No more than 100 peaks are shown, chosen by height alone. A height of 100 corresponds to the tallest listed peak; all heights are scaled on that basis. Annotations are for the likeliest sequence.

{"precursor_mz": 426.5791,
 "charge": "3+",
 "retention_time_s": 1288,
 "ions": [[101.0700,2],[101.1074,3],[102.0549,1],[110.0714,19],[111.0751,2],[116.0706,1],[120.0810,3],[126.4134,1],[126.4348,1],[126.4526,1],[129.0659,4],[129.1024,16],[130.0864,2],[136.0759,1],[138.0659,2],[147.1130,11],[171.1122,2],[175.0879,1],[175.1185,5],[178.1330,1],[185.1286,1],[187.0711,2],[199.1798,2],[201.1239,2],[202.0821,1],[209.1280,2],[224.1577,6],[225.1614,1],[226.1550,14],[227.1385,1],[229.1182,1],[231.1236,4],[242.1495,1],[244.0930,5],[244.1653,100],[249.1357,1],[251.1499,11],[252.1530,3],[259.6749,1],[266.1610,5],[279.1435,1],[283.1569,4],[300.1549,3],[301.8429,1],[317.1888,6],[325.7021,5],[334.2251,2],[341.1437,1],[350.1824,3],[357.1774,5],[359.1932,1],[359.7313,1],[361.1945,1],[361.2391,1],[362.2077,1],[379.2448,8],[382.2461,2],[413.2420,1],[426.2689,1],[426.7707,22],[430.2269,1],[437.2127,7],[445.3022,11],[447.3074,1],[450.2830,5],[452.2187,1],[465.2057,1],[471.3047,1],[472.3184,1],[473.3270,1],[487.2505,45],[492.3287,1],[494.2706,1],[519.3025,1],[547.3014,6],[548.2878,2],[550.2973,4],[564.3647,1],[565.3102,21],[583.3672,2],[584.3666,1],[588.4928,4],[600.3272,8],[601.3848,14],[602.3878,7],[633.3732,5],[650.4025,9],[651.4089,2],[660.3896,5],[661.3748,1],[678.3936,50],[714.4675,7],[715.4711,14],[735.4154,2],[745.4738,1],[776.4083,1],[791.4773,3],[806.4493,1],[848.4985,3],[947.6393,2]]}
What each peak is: 101.07: internal GA-CO, 101.11: a1, 110.07: immonium H, 111.08: immonium H 13C, 129.07: internal GA, 129.10: y1-H2O, 130.09: y1-NH3, 147.11: y1, 171.11: internal IG, 185.13: internal IA, 187.07: internal AD, 201.12: internal DL-CO, 226.16: y2-H2O, 227.14: y2-NH3, 229.12: internal DL, 242.15: internal IGA, 244.09: internal GAD, 244.17: y2, 249.14: b2-NH3, 251.15: internal HI, 252.15: internal HI 13C, 266.16: b2, 283.16: b5++, 300.15: internal IAD, 341.14: internal GADP, 357.18: internal IGAD, 359.19: y3, 379.24: b3, 413.24: internal IADL, 430.23: y4, 437.21: internal HIAD, 450.28: b4, 487.25: y5, 547.30: b5-H2O, 548.29: b5-NH3, 565.31: b5, 650.40: a6, 651.41: a6 13C, 678.39: b6, 791.48: b7, 848.50: b8
Top candidate: KHIADLIGADPK
Certainty: confident, 99%
Other possibilities: none found
Modified residues: none
Mass error: +1.2 ppm
Cleavages seen: 10 of 11
Source protein: cysteine desulfurase (SMACR_07518, A0A8S8ZY65)
Position in protein: 155-166

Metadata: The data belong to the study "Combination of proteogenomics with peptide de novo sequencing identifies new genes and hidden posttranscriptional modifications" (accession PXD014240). Sample origin: Sordaria macrospora. Sample details: strain: R19027 (wild type); genotype: wild type; genome: PRJNA391581; material: mycelium; time: 7 days; medium: BMM liquid medium; method: trypsin digestion, pH 8. The enzyme used for digestion was trypsin.